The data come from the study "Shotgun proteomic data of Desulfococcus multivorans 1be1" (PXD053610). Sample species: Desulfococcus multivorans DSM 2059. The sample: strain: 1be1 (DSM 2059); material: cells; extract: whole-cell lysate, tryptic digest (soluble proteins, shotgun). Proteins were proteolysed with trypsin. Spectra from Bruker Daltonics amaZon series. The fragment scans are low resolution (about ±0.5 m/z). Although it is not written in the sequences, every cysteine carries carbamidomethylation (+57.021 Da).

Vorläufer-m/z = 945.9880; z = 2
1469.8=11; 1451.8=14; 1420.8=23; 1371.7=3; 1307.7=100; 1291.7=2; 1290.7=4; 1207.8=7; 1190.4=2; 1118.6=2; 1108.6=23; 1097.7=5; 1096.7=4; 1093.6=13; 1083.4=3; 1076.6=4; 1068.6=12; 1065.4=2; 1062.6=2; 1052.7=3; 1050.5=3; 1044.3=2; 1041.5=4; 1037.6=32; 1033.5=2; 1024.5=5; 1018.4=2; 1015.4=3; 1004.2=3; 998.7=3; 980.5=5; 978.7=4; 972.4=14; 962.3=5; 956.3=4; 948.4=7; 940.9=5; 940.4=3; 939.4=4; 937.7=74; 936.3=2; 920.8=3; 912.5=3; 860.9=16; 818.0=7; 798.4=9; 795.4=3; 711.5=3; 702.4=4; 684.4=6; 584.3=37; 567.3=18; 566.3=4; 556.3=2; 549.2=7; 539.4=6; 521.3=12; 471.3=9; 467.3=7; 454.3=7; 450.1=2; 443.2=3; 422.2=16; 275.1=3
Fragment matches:
| m/z | ion |
|---|---|
| 275.1 | y(2) |
| 422.2 | y(3) |
| 521.3 | y(4) |
| 684.4 | y(5) |
| 798.4 | y(6) |
| 1307.7 | y(11) |
| 1420.8 | y(12) |
| 860.9 | y(15)²⁺ |
| 471.3 | b(5) |
| 584.3 | b(6) |
| 795.4 | b(8) |
| 980.5 | b(10) |
| 1093.6 | b(11) |
| 1469.8 | b(14) |
| 1290.7 | y(11)-NH3 |
| 454.3 | b(5)-NH3 |
| 566.3 | b(6)-H2O |
| 567.3 | b(6)-NH3 |
| 1076.6 | b(11)-NH3 |
| 1451.8 | b(14)-H2O |
| 443.2 | a(5) |
| 556.3 | a(6) |
| 1291.7 | y(11)-NH3 iso1 |
Possible peptides: {"AVSNVLPNGQLNYVFQK": "99%"}
Modifications: none
Chemical formula: C86H135N23O25
Calculated monoisotopic mass: 1889.9999 Da
Bonds covered: 10 of 16
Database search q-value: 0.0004
Protein: DUF35 domain-containing protein (dsmv_3734, S7VKC5)
Position in protein: 128-144
Species: Desulfococcus multivorans
Residues whose order the peaks leave open: A1-V2, S3-V5, P7-N8, G9-Q10, Q16-K17